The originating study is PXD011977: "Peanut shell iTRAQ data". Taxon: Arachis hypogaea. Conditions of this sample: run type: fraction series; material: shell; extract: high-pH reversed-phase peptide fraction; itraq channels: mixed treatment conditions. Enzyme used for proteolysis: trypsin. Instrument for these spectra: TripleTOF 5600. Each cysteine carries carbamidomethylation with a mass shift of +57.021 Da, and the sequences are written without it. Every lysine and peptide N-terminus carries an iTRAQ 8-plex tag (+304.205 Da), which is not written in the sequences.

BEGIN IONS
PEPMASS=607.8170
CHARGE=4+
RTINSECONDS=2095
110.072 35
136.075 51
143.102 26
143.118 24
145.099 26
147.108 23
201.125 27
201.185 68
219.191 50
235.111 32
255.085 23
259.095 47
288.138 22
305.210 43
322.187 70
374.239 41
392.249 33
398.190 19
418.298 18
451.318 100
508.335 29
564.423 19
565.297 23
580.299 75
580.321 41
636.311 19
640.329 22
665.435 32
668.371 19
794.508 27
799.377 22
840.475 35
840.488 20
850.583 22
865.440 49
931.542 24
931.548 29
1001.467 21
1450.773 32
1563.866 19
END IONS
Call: SMGLGDLDFSAVHETLK 99%
Modified residues: only the fixed ones; Molecular formula: C93[13C]14H174N26[15N]2O33S; Matched intensity: 34%; Backbone bonds with an ion: 8 of 16; Observed mass: 2427.239 Da
Annotated peaks:
| m/z | ion |
|---|---|
| 451.318 | y1 |
| 794.508 | y4 |
| 931.548 | y5 |
| 668.371 | y9++ |
| 1450.773 | y10 |
| 1563.866 | y11 |
| 392.249 | b1 |
| 580.299 | b3 |
| 865.440 | b6 |
| 110.072 | imm H |
| 305.210 | whole tag |